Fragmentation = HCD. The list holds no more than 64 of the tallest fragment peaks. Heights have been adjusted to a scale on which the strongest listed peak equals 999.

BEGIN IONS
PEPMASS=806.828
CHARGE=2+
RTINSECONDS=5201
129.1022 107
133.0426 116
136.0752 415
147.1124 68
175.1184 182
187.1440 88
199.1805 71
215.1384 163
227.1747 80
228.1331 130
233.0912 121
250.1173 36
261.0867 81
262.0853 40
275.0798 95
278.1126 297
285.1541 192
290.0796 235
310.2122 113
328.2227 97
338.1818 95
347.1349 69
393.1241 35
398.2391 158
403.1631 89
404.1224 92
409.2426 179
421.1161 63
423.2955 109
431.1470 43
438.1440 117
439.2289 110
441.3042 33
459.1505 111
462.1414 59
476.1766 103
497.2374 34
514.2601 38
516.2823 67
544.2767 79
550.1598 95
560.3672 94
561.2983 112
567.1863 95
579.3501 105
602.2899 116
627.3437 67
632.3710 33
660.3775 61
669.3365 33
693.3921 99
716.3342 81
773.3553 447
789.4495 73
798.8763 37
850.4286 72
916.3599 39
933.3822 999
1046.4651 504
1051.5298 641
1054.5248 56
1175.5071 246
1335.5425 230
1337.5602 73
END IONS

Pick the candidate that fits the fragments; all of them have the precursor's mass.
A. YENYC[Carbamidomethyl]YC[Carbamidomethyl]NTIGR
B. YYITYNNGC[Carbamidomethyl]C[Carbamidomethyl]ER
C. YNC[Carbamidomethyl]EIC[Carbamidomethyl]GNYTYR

YNC[Carbamidomethyl]EIC[Carbamidomethyl]GNYTYR (C). b and y ion matches: 1 for A, 1 for B and 13 for C.

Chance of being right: 99%
Assigned peaks:
- immonium C(cam), 133.0426
- immonium Y, 136.0752
- y1, 175.1184
- a2, 250.1173
- b2-17, 261.0867
- internal-C[Carbamidomethyl]E-28, 262.0853
- internal-NC[Carbamidomethyl], 275.0798
- b2, 278.1126
- internal-C[Carbamidomethyl]E, 290.0796
- y2, 338.1818
- internal-C[Carbamidomethyl]EI, 403.1631
- internal-NC[Carbamidomethyl]E, 404.1224
- b3-17, 421.1161
- b3, 438.1440
- y3, 439.2289
- b4-17, 550.1598
- b4, 567.1863
- y4, 602.2899
- y5, 716.3342
- y6, 773.3553
- y7-17, 916.3599
- y7, 933.3822
- y8, 1046.4651
- y9, 1175.5071
- y10, 1335.5425